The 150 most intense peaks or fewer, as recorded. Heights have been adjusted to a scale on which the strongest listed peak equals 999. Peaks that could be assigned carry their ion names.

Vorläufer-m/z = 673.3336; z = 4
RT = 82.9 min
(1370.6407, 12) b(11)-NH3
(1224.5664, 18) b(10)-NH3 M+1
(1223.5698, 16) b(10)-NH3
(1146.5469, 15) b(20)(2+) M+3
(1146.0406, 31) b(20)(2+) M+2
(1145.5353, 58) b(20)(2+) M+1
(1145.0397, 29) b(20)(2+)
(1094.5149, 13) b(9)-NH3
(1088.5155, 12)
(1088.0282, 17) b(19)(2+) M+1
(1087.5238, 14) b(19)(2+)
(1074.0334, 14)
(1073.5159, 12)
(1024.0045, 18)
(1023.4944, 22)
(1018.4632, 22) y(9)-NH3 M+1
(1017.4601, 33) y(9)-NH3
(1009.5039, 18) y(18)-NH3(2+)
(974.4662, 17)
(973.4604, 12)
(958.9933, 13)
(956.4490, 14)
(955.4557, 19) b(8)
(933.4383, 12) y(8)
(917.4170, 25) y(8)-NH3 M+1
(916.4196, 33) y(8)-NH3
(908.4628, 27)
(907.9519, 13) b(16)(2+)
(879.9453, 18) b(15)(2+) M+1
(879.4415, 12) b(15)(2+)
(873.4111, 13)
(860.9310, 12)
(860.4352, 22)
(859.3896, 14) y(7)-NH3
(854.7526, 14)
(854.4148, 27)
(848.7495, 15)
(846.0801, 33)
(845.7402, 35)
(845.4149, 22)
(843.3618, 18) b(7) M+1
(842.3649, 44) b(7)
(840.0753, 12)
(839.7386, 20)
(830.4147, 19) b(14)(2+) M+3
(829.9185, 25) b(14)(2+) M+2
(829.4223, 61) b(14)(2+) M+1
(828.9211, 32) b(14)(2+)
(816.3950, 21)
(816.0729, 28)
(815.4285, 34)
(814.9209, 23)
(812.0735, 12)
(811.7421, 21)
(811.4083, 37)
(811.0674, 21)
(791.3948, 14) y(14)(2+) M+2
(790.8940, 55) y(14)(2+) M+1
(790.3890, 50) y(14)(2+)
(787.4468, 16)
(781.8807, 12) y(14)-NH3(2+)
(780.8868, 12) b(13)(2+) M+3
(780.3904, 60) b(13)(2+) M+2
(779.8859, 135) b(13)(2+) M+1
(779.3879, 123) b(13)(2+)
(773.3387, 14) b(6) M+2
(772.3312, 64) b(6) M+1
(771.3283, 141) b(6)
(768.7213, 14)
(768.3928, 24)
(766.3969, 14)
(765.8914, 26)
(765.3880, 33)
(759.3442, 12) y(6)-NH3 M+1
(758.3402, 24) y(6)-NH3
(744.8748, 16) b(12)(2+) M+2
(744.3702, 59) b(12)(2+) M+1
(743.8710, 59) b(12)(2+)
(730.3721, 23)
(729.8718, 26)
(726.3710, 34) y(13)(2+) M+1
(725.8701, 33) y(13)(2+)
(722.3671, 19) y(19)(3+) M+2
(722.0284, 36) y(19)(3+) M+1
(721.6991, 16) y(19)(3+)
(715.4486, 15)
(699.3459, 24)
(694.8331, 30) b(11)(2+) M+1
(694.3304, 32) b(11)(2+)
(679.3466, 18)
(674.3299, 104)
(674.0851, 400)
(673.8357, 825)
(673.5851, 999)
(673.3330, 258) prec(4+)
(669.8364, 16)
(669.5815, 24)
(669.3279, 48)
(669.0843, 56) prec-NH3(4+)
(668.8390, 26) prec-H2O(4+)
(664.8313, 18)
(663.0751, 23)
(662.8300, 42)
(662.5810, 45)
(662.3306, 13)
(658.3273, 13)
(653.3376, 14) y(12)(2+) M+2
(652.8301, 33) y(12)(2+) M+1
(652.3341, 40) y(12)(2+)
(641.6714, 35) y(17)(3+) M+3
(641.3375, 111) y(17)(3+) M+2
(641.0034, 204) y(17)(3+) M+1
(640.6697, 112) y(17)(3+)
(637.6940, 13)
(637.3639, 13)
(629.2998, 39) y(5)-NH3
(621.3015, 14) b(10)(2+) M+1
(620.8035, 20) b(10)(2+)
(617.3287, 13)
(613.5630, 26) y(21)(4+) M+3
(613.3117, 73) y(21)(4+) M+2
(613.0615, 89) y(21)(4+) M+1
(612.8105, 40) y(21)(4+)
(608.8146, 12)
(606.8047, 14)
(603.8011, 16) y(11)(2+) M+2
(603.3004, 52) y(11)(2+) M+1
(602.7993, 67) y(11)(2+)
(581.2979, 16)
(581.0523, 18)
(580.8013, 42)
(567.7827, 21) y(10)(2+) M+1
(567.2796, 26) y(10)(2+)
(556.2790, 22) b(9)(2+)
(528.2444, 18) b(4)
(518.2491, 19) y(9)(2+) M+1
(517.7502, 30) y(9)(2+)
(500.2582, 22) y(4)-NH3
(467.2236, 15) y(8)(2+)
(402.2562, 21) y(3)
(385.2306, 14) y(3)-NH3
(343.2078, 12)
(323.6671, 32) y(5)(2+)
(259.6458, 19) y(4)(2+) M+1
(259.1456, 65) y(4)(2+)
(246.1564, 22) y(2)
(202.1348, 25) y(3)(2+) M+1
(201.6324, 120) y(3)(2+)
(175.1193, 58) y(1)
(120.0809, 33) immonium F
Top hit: (+42.01)-AEERQDALREFVAVTGTEEDRAR [high, 99%]
PTMs: acetylation on the N-terminus; Formula: C111H180N36O42; Monoisotopic mass: 2689.3056 Da; Precursor error: -0.1 ppm; Intensity explained: 50%; Cleavages seen: 18 of 22; Source protein: NSFL1 cofactor p47 (Nsfl1c, Q9CZ44); Residues: 2-24; Protein's organism: Mus musculus; Neutral mass: 2689.305 Da; Order taken from the database: A1-E2, E3-R4, Q5-D6, T17-E18

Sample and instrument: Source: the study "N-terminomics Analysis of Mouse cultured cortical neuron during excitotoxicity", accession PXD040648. Organism(s): Mus musculus. The sample: strain: C57BL/6; material: primary cortical neurons (embryonic, 7 days in vitro); medium: neurobasal medium with B27; extract: N-terminal peptide enrichment (TAILS); fraction: fraction 2. Protease for the digest: trypsin. The instrument was LTQ Orbitrap, and the fragmentation method was HCD.